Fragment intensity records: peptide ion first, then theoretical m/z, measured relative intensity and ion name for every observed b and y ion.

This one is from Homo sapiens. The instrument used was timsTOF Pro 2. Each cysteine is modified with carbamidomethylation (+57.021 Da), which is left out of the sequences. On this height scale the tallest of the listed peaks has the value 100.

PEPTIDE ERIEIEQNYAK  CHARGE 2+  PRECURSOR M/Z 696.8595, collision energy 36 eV
495.256 34 y4
623.315 60 y5
641.362 91 b5
770.404 100 b6
865.441 62 y7
898.463 43 b7
1012.506 26 b8
1246.606 11 b10
1263.669 35 y10

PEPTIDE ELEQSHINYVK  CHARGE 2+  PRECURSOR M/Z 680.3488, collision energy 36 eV
372.177 65 b3
409.245 81 y3
500.235 22 b4
523.287 87 y4
636.372 86 y5
724.326 76 b6
773.430 42 y6
860.462 87 y7
951.453 100 b8
988.521 12 y8
1114.516 48 b9
1117.564 27 y9
1213.585 76 b10

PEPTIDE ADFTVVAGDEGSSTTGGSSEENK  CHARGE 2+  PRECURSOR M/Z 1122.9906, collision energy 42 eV
435.187 45 b4
519.241 74 y4
534.256 23 b5
606.273 57 y5
633.324 26 b6
693.305 28 y6
704.361 50 b7
750.326 42 y7
761.383 100 b8
807.348 53 y8
876.410 20 b9
908.396 19 y9
1005.452 9 b10
1009.443 48 y10
1062.474 45 b11
1096.475 64 y11
1183.507 35 y12
1240.529 17 y13
1438.633 17 b15
1484.598 46 y15
1541.620 19 y16
1552.676 30 b17
1612.657 15 y17

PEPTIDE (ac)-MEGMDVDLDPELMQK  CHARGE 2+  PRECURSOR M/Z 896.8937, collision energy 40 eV
275.171 78 y2
303.101 79 b2
360.122 100 b3
406.212 26 y3
491.163 86 b4
519.296 21 y4
606.190 62 b5
705.258 49 b6
745.391 49 y6
860.418 48 y7
973.502 48 y8
1088.529 19 y9
1187.598 18 y10
1302.625 52 y11

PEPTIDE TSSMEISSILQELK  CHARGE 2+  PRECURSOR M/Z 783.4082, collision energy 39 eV
260.197 37 y2
276.119 46 b3
389.239 38 y3
407.159 66 b4
517.298 32 y4
536.202 42 b5
630.382 22 y5
649.286 24 b6
736.318 19 b7
743.466 13 y6
830.498 38 y7
917.530 100 y8
1030.614 47 y9
1049.518 4 b10
1159.657 26 y10
1290.697 23 y11
1419.704 4 b13

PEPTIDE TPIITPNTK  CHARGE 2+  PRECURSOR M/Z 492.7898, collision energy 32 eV
248.160 100 y2
312.192 63 b3
362.203 78 y3
459.256 75 y4
560.304 69 y5
673.388 78 y6
786.472 51 y7

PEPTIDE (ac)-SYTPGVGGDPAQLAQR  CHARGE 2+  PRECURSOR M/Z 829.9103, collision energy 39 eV
548.235 100 b5
704.325 66 b7
783.447 66 y7
1012.517 15 y10
1265.660 100 y13